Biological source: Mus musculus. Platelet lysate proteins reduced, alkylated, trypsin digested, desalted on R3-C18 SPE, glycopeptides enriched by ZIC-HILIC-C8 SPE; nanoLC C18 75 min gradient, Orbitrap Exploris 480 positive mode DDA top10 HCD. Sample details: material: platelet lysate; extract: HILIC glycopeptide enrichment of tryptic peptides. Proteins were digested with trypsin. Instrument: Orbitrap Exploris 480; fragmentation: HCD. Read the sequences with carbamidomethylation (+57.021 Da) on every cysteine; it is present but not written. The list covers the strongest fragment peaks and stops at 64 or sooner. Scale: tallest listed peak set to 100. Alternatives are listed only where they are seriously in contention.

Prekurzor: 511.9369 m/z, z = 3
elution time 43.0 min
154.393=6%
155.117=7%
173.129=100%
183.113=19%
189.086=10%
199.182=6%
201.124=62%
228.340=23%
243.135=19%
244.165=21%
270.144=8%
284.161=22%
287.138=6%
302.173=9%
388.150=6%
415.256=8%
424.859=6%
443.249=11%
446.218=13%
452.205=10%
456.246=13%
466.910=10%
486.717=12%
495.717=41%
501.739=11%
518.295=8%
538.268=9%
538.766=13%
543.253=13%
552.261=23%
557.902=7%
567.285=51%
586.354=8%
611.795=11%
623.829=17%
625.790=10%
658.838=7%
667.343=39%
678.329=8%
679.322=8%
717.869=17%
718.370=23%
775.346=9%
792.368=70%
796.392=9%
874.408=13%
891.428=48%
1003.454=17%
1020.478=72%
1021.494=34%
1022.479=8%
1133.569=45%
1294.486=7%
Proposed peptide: VTSLLEVNCENKK
Confidence: 0.99
Formula: C64H112N18O23S
Error: +1.3 ppm
Share of listed intensity explained: 71%
Protein's organism: Mus musculus
Precursor neutral mass: 1532.789 Da
Residues whose order the peaks leave open: E10-K13
Peak annotations:
- 518.295: y4
- 678.329: y5
- 792.368: y6
- 891.428: y7
- 446.218: y7++
- 1020.478: y8
- 1133.569: y9
- 567.285: y9++
- 623.829: y10++
- 667.343: y11++
- 717.869: y12++
- 201.124: b2
- 775.346: y6-NH3
- 874.408: y7-NH3
- 1003.454: y8-NH3
- 501.739: y8-H2O++
- 658.838: y11-NH3++
- 183.113: b2-H2O
- 270.144: b3-H2O
- 173.129: a2
- 189.086: internal TS
- 243.135: internal LE
- 284.161: internal TSL-H2O
- 302.173: internal TSL
- 415.256: internal TSLL
- 443.249: internal SLLE
- 456.246: internal LEVN
- 718.370: y12++ isotope